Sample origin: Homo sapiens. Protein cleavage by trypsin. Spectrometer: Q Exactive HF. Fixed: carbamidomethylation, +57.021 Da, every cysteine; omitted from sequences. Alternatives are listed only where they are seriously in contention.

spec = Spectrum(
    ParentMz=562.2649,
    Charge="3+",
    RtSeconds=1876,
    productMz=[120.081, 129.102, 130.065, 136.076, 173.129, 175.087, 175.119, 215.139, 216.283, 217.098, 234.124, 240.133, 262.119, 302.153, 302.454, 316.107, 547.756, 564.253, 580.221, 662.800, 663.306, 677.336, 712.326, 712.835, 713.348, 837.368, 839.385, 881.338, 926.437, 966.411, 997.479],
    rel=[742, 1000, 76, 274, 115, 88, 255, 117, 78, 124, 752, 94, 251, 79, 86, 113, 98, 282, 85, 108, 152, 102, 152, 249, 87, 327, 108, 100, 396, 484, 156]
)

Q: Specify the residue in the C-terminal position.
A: Arginine, R.

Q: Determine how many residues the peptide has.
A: Length: 13 residues.

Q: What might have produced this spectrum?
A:
#1 NFVTEKECLQTCR	confident

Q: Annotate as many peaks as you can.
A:
120.08: imm F
175.12: y1
234.12: a2
262.12: b2
547.76: y8^2+
564.25: y4
662.80: y10^2+
663.31: y10^2+ iso1
677.34: y5
712.33: y11^2+
837.37: y6
966.41: y7

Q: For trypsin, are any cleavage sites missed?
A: The peptide has 1, after K6.